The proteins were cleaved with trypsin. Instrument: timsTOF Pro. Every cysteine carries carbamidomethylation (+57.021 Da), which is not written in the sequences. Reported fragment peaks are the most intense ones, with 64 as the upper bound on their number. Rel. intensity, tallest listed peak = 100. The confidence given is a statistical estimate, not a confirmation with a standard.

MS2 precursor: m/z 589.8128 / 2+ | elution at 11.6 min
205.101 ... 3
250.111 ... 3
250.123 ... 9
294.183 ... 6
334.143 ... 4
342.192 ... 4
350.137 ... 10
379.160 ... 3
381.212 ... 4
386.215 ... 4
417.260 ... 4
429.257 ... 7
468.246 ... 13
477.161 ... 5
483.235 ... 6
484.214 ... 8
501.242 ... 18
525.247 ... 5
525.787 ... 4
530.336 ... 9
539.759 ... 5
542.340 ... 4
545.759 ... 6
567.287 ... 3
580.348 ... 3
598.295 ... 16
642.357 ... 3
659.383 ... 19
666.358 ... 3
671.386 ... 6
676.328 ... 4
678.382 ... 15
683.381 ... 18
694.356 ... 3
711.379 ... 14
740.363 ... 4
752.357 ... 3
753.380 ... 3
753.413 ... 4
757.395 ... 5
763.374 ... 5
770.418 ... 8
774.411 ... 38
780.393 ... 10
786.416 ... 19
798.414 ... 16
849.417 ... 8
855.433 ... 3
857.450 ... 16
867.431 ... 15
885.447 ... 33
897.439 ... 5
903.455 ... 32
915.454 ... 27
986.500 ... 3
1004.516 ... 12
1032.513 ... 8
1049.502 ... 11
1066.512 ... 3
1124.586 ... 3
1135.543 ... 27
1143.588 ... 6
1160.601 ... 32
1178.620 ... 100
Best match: QTRDPISSFK (99%)
Mods: none
Chemical formula: C51H83N15O17
Calculated mass: 1177.6091 Da
Error: +1.6 ppm
Intensity explained: 47%
Backbone bonds with an ion: 8 of 9
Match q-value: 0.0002
Measured neutral mass: 1177.611 Da
Interpreted peaks: 294.183 is y2, 381.212 is y3, 468.246 is y4, 678.382 is y6, 525.787 is y9++, 386.215 is b3, 501.242 is b4, 598.295 is b5, 711.379 is b6, 798.414 is b7, 885.447 is b8, 1032.513 is b9, 483.235 is b4-H2O, 484.214 is b4-NH3, 694.356 is b6-NH3, 867.431 is b8-H2O, 683.381 is a6, 770.418 is a7, 857.450 is a8, 1004.516 is a9, 1178.620 is prec